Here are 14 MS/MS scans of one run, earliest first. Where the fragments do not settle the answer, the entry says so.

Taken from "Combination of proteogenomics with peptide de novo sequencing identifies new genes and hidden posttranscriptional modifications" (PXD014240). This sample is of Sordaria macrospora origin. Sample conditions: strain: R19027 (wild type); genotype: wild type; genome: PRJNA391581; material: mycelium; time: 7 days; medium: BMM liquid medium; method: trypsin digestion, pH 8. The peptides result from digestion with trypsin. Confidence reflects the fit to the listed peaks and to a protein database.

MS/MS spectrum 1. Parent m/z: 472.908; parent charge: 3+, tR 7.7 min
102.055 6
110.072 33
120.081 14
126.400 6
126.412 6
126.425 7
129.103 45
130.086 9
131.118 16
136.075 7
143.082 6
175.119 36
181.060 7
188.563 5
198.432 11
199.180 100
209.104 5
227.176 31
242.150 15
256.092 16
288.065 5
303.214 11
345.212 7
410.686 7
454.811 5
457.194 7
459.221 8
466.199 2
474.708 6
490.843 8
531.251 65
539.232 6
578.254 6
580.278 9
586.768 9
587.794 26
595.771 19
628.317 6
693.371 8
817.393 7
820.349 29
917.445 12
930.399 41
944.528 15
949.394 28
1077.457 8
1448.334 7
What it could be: {"LLIQTC[Glutathione]HKR": 0.85}
Fragment ions: 199.18 [a2], 175.12 [y1], 110.07 [imm(H)], 227.18 [b2], 949.39 [y5], 595.77 [y7++], 303.21 [y2], 586.77 [y7-H2O++], 1077.46 [y6], 539.23 [y6++], 466.20 [y5-H2O++]

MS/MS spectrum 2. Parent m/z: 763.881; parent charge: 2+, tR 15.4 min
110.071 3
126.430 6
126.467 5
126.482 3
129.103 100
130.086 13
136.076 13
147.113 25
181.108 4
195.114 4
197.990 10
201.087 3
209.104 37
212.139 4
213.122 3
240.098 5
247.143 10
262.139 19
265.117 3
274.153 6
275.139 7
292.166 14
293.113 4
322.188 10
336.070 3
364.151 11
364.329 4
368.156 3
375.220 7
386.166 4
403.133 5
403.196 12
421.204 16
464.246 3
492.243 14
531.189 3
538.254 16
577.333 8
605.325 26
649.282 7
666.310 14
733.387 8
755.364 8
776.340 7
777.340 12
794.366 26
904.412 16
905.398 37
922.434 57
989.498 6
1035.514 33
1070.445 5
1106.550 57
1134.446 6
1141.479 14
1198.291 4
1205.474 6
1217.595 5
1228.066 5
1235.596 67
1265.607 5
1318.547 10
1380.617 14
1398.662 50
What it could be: {"KYEAIQQQM[Dioxidation]LDK": 0.90}
Fragment ions: 129.10 [y1-H2O], 1235.60 [y10], 1106.55 [y9], 922.43 [y7], 1398.66 [y11], 905.40 [y7-NH3], 1035.51 [y8], 794.37 [y6], 605.33 [b5], 147.11 [y1], 262.14 [y2], 421.20 [b3], 904.41 [y7-H2O], 538.25 [y4], 666.31 [y5], 492.24 [b4], 292.17 [b2], 136.08 [imm(Y)], 130.09 [y1-NH3], 777.34 [y6-NH3], 403.20 [b3-H2O], 364.15 [int. YEA], 755.36 [precursor-NH3++], 577.33 [a5], 733.39 [b6], 649.28 [y5-NH3], 375.22 [y3], 275.14 [b2-NH3], 274.15 [b2-H2O], 989.50 [b8], 1217.60 [y10-H2O], 1265.61 [b10], 293.11 [int. YE], 201.09 [int. EA], 265.12 [int. YE-CO]

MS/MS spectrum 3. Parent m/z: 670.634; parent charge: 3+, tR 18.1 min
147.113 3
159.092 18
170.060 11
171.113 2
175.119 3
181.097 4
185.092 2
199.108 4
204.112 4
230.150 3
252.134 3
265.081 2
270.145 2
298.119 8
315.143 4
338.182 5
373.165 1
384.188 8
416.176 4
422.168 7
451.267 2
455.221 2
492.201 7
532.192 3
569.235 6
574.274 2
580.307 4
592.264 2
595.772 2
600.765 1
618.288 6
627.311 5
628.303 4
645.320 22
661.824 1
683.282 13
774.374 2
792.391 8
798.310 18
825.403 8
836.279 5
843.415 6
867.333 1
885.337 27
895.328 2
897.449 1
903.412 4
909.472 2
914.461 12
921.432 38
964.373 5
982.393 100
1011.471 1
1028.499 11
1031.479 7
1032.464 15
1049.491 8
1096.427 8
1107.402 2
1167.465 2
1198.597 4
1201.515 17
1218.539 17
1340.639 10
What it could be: {"TKDTQAPTANPSN[Deamidated]NFC[Carbamidomethyl]DK": 0.65, "TKDTQAPTANPSNN[Deamidated]FC[Carbamidomethyl]DK": 0.35}
Localization is not certain.
Fragment ions (top candidate): 982.39 [y8], 885.34 [y7], 645.32 [b6], 798.31 [y6], 683.28 [y5], 914.46 [b9], 1028.50 [b10], 825.40 [b8-H2O], 1096.43 [y9], 384.19 [int. PTAN], 422.17 [y3], 843.42 [b8], 569.24 [y4], 964.37 [y8-H2O], 627.31 [b6-H2O], 628.30 [b6-NH3], 199.11 [int. PT], 181.10 [int. PT-H2O], 416.18 [int. DTQA], 252.13 [int. APT-H2O], 230.15 [b2], 147.11 [y1], 1167.47 [y10], 171.11 [int. PT-CO], 270.15 [int. APT], 185.09 [int. PS], 574.27 [b5], 1011.47 [b10-NH3], 897.45 [b9-NH3], 867.33 [y7-H2O]

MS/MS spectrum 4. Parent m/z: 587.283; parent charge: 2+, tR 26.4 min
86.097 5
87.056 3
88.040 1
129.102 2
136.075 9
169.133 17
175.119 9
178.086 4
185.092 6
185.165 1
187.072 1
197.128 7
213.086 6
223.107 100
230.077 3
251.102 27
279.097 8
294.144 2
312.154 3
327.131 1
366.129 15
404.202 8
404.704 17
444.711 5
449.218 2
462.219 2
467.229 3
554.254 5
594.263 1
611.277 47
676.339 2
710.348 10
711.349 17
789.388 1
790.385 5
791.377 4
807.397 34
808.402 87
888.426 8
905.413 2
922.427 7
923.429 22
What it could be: {"ADVPDNLAAC[Carbamidomethyl]K": 0.85}
Fragment ions: 888.43 [y8], 86.10 [imm(L/I)], 444.71 [y8++], 791.38 [y7], 87.06 [imm(N)], 129.10 [y1-H2O], 676.34 [y6], 449.22 [y4], 88.04 [imm(D)], 187.07 [b2], 594.26 [b6-H2O]

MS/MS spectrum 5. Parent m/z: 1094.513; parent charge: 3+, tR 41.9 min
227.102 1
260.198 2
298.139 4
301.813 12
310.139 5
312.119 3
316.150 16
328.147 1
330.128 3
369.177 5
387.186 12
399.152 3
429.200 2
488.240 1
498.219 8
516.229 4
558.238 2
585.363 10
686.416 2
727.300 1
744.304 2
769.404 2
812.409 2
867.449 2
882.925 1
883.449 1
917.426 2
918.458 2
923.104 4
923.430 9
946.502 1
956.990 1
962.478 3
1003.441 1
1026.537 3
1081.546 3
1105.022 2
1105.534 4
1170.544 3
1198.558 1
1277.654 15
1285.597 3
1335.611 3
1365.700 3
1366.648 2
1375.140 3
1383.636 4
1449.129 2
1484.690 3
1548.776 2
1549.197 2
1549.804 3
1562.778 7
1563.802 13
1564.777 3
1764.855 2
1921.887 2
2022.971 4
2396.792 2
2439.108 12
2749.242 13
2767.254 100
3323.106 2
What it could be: {"SVEAEPTETEGETSASNPTSPVHEETPEVIK": 0.90}
Fragment ions: 316.15 [b3], 1277.65 [y11], 2749.24 [y26-NH3], 2439.11 [y23], 387.19 [b4], 585.36 [y5], 498.22 [b5-H2O], 1562.78 [y14], 369.18 [b4-H2O], 310.14 [int. EPT-H2O], 298.14 [b3-H2O], 2022.97 [y19], 1383.64 [y26++], 516.23 [b5], 1375.14 [y26-NH3++], 312.12 [int. EAE-H2O], 1081.55 [y9], 330.13 [int. EAE], 558.24 [int. PTETE], 686.42 [y6], 260.20 [y2], 1105.02 [y21++], 328.15 [int. EPT]

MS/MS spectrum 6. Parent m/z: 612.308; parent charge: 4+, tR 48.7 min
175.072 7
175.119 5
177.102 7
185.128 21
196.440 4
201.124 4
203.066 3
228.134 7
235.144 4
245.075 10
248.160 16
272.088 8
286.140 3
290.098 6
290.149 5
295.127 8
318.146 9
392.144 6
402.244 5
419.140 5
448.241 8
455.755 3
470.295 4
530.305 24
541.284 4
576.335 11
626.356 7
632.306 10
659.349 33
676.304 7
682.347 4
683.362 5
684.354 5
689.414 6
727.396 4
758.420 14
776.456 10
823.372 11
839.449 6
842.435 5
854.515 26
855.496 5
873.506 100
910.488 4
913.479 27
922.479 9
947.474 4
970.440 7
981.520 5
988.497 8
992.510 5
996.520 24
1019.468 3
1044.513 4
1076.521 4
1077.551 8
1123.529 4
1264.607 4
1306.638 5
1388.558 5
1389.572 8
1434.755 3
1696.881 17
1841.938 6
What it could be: {"AISSDEFFNKGNFDPSIKAETK with an M+1 precursor": 0.85}
Fragment ions: 873.51 [y8], 185.13 [b2], 248.16 [y2], 576.34 [y5], 776.46 [y7], 448.24 [y4], 272.09 [int. SSD-H2O], 290.10 [int. SSD], 689.41 [y6], 392.14 [int. DEF], 855.50 [y8-H2O], 419.14 [int. SSDE], 1434.76 [y13]

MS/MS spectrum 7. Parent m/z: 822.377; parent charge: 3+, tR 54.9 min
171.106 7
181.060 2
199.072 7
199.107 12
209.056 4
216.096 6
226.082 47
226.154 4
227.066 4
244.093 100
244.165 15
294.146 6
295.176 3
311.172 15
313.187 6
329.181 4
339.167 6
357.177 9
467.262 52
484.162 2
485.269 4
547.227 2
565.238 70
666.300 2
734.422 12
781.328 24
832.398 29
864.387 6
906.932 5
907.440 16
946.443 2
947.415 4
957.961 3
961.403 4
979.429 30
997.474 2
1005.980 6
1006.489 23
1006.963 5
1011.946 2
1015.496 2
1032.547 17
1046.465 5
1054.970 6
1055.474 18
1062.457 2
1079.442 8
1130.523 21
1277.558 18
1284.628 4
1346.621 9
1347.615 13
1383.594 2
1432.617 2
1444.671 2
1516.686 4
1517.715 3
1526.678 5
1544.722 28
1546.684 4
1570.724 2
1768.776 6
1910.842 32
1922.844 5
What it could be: {"ENIPTPSLAC[Carbamidomethyl]HDPSNPGIPGS[Phospho]PK": 0.99}
Fragment ions: 244.09 [b2], 565.24 [y5], 467.26 [y5-H3PO4], 226.08 [b2-H2O], 1910.84 [y18], 832.40 [y8], 1130.52 [y11], 1032.55 [y11-H3PO4], 244.17 [y2], 199.11 [int. PT], 734.42 [y8-H3PO4], 357.18 [b3], 1054.97 [y20++], 216.10 [a2], 339.17 [b3-H2O], 1005.98 [y20-H3PO4++], 313.19 [y3-H3PO4], 906.93 [y18-H3PO4++], 1046.47 [y20-NH3++], 227.07 [b2-NH3], 226.15 [y2-H2O], 329.18 [a3], 1284.63 [y13-H3PO4], 947.42 [y18-NH3++], 547.23 [y5-H2O], 1444.67 [y14-H3PO4], 946.44 [y9], 666.30 [int. PSLAC[Carbamidomethyl]H], 484.16 [int. AC[Carbamidomethyl]HD]

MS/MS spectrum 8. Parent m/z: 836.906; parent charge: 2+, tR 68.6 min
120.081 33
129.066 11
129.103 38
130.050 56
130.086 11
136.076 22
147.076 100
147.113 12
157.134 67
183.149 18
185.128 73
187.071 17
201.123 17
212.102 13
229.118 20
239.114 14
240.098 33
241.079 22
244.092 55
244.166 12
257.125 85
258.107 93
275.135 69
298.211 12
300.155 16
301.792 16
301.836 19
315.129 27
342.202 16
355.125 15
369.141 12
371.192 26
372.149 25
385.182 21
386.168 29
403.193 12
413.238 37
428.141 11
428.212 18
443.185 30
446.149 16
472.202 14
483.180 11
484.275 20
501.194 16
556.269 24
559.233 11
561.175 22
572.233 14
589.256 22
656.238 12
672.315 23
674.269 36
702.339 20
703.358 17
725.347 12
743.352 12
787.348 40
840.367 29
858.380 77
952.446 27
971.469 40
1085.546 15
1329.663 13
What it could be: {"AILDAGDSDILADQQQ": 0.99}
Fragment ions: 147.08 [y1], 258.11 [y2-NH3], 257.13 [y2-H2O], 858.38 [b9], 185.13 [b2], 275.14 [y2], 157.13 [a2], 130.05 [y1-NH3], 244.09 [int. DQ], 971.47 [b10], 413.24 [b4], 443.19 [int. ADQQ], 386.17 [y3-NH3], 840.37 [b9-H2O], 315.13 [int. ADQ], 372.15 [int. DQQ], 589.26 [y5], 385.18 [y3-H2O], 229.12 [int. LD], 484.28 [b5], 702.34 [y6], 428.21 [int. LADQ], 187.07 [int. DA], 201.12 [int. LD-CO], 501.19 [y4-NH3], 300.16 [int. LDA], 342.20 [int. ILD], 572.23 [y5-NH3], 403.19 [y3], 725.35 [b8-H2O], 298.21 [b3], 743.35 [b8], 129.07 [y1-H2O]

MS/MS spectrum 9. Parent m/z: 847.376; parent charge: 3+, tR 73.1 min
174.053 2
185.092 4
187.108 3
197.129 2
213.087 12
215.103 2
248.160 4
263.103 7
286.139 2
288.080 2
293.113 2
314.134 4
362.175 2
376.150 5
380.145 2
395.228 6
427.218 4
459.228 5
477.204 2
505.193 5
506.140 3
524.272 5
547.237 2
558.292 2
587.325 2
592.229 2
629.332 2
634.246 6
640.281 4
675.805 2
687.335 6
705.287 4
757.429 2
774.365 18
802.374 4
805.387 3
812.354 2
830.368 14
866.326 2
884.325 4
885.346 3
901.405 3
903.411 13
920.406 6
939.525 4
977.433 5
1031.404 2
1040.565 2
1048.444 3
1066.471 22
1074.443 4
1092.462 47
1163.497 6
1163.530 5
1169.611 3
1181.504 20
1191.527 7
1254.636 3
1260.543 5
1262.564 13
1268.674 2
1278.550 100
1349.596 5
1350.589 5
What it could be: {"GDDW[Dioxidation]KPVFDVAPDYESYEFTK": 0.90}
Fragment ions: 1278.55 [y10], 1092.46 [b9], 1066.47 [y8], 1181.50 [y9], 774.37 [y6], 830.37 [b7], 903.41 [y7], 1262.56 [b11], 213.09 [int. PD], 263.10 [int. FD], 1191.53 [b10], 1163.50 [y9-H2O], 395.23 [y3], 687.34 [y5], 634.25 [b5], 376.15 [int. PDY], 505.19 [int. PDYE], 1350.59 [y11 M+1], 977.43 [b8], 1163.53 [a10], 524.27 [y4], 1349.60 [y11], 1260.54 [y10-H2O], 1074.44 [b9-H2O], 248.16 [y2], 185.09 [int. PD-CO], 802.37 [a7], 187.11 [int. DV-CO], 558.29 [int. PVFDV], 215.10 [int. DV], 380.15 [int. YES], 293.11 [int. YE], 197.13 [int. PV], 286.14 [int. DVA], 629.33 [int. PVFDVA], 288.08 [b3], 812.35 [b7-H2O]

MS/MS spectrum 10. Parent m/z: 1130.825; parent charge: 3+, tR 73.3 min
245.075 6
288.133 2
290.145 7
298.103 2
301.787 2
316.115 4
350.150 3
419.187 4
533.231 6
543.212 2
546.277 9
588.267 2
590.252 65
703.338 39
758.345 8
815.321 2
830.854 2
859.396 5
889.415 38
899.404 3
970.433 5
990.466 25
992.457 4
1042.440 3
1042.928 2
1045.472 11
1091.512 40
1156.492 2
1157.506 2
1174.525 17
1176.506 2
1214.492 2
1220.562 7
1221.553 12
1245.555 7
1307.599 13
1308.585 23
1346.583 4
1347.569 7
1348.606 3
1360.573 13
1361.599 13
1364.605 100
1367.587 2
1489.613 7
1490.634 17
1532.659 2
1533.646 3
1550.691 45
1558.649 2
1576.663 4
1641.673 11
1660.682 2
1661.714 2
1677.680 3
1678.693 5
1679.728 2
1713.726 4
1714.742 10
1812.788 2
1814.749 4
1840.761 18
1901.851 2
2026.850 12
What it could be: {"GFAGGRPDTWEADESTYWGSETTWLGNEDR": 0.99}
Fragment ions: 1364.61 [y12], 590.25 [y5], 1550.69 [y13], 1091.51 [y9], 703.34 [y6], 889.42 [y7], 990.47 [y8], 1840.76 [b17], 1174.53 [b11], 1307.60 [y11], 1360.57 [b13], 2026.85 [b18], 1045.47 [b10], 546.28 [b6], 758.35 [b8], 1220.56 [y10], 290.15 [y2], 1489.61 [b14], 1245.56 [b12], 1347.57 [y12-NH3], 245.08 [int. DE], 533.23 [y4], 859.40 [b9], 419.19 [y3], 1576.66 [b15], 316.12 [int. EAD], 1713.73 [y14], 1346.58 [y12-H2O], 1533.65 [y13-NH3], 350.15 [int. YW], 899.40 [y15-NH3++], 1042.44 [b19++], 1532.66 [y13-H2O], 1157.51 [b11-NH3], 1660.68 [b16-NH3], 1812.79 [a17], 288.13 [int. TW], 1901.85 [y16], 1558.65 [b15-H2O], 830.85 [b16-NH3++], 298.10 [int. EAD-H2O]

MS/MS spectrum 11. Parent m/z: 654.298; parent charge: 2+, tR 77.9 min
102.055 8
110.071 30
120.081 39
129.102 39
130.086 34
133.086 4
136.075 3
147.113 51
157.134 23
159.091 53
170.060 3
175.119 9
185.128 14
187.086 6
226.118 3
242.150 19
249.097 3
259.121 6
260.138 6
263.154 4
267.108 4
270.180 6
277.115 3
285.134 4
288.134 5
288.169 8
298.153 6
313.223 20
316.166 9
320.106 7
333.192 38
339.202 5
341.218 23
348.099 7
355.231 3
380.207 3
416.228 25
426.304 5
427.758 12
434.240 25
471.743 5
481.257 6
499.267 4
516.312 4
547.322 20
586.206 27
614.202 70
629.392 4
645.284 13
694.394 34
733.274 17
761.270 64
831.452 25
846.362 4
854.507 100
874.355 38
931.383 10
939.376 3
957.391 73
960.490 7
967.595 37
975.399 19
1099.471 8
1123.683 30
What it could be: {"C[Pyro-carbamidomethyl]GFEHFLTWK": 0.70}
Fragment ions: 957.39 [b8-H2O], 614.20 [b5], 761.27 [b6], 159.09 [imm(W)], 147.11 [y1], 129.10 [y1-H2O], 120.08 [imm(F)], 874.36 [b7], 333.19 [y2], 130.09 [y1-NH3], 694.39 [y5], 110.07 [imm(H)], 586.21 [a5], 831.45 [y6], 434.24 [y3], 416.23 [y6++], 547.32 [y4], 975.40 [b8], 733.27 [a6], 645.28 [precursor-H2O++], 316.17 [y2-NH3], 102.06 [imm(E)], 320.11 [a3], 960.49 [y7], 348.10 [b3], 260.14 [int. TW-CO], 471.74 [y7-H2O++], 288.13 [int. TW], 267.11 [int. EH], 846.36 [a7], 285.13 [int. HF], 499.27 [int. HFLT], 249.10 [int. EH-H2O]

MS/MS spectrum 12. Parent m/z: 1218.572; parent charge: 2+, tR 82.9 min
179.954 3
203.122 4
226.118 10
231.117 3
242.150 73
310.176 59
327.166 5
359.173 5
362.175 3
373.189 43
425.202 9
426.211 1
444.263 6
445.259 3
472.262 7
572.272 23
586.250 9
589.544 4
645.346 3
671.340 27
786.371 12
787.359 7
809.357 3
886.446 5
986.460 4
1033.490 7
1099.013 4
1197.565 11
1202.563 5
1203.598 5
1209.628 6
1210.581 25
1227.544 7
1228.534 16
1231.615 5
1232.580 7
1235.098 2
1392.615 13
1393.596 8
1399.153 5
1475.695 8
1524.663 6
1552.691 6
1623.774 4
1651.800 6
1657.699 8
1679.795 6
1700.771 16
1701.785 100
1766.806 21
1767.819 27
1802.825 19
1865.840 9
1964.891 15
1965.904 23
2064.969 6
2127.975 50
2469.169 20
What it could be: {"LQMVYTPEGGEPQVVDVFDYK with a sodium ion in place of a proton (+21.982 Da) (unlocalised)": 0.90}
Fragment ions: 242.15 [b2], 310.18 [y2], 373.19 [b3], 671.34 [y5], 1965.90 [y17 M+1], 572.27 [y4], 1700.77 [y15], 1964.89 [y17], 786.37 [y6], 425.20 [y3], 1227.54 [b11], 472.26 [b4], 1209.63 [y10], 444.26 [a4], 359.17 [int. QMV]

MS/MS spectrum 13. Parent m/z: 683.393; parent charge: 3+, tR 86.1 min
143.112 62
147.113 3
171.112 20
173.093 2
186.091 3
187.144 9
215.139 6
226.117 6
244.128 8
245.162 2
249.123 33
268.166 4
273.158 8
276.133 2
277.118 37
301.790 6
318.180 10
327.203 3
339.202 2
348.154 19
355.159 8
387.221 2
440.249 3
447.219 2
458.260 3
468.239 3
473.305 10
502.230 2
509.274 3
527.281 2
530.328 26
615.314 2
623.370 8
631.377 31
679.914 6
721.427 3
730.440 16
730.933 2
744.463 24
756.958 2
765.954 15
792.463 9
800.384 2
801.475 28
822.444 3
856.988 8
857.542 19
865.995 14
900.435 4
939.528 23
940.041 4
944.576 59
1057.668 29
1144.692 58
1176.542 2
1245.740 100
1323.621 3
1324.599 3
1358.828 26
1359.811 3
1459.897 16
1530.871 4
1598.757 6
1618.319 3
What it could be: {"GIFEAATLTSLSLLTGPTKK": 0.99}
Fragment ions: 1245.74 [y12], 944.58 [y9], 1144.69 [y11], 277.12 [int. FE], 249.12 [int. FE-CO], 631.38 [y6], 1057.67 [y10], 801.48 [y16++], 530.33 [y5], 1358.83 [y13], 744.46 [y7], 939.53 [y18++], 171.11 [b2], 857.54 [y8], 348.15 [int. FEA], 730.44 [y14++], 765.95 [y15++], 866.00 [y17++], 473.31 [y4], 318.18 [b3], 187.14 [int. TL-CO], 792.46 [y16-H2O++], 623.37 [y12++], 244.13 [int. AAT], 856.99 [y17-H2O++], 679.91 [y13++], 215.14 [int. TL], 226.12 [int. AAT-H2O], 721.43 [y14-H2O++], 147.11 [y1], 327.20 [int. PTK], 173.09 [int. AT], 387.22 [int. ATLT], 756.96 [y15-H2O++], 447.22 [b4]

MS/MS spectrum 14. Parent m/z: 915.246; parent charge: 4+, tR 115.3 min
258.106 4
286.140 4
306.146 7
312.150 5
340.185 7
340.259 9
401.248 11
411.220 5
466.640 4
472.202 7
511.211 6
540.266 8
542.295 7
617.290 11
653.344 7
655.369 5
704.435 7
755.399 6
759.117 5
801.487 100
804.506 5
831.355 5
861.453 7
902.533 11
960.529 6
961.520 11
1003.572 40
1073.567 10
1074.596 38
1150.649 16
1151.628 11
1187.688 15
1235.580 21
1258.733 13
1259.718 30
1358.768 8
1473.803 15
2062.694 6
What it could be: {"LILPELAELGVYGQSVKPPDNSWFTTPPSFLLK with an M+1 precursor": 0.55}
Fragment ions: 801.49 [y7], 1003.57 [y9], 1150.65 [y10], 902.53 [y8], 401.25 [y7++], 340.26 [b3], 540.27 [int. PELAE], 340.19 [int. LPE], 704.44 [y6], 542.30 [int. PPSFL], 511.21 [int. PPDNS], 411.22 [int. PELA]